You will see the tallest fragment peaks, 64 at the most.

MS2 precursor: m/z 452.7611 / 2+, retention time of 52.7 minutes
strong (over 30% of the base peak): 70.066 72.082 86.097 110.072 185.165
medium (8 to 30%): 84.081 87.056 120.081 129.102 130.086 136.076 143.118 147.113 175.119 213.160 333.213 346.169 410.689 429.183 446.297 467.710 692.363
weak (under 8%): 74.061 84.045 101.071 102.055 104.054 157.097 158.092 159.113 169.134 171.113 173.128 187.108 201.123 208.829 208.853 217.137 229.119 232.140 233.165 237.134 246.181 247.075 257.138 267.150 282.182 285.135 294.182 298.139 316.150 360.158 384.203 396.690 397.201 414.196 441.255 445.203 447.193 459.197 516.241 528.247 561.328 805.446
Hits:
1. VLMDISVK | 99%
PTMs: none; Elemental formula: C40H73N9O12S; Bond coverage: 7 of 7; Source protein: Phosphoacetylglucosamine mutase (PGM3, A0ABI7XBB7)
Fragment annotation: imm V 72.082; imm K-17 84.081; imm L/I 86.097; imm M 104.054; y(1)-18 129.102; y(1)-17 130.086; y(1) 147.113; int(SV-28) 159.113; int(IS-28) 173.128; a(2) 185.165; int(SV) 187.108; int(IS) 201.123; b(2) 213.160; int(DI) 229.119; y(2) 246.181; int(MD) 247.075; int(DIS-18) 298.139; int(DIS) 316.150; y(3) 333.213; int(LMD) 360.158; y(4) 446.297; int(MDIS) 447.193; y(5) 561.328; y(6) 692.363; y(7) 805.446

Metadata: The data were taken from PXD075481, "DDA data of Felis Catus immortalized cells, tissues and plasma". Species of origin: Felis catus. Tissue homogenized in 8 M urea, reduced (TCEP), alkylated (iodoacetamide), trypsin digested, C18 cleaned; nanoLC DDA on Q Exactive HF, mostly 4 h gradients, three replicate runs per tissue. Proteins were digested with trypsin. Setup: Q Exactive HF, HCD.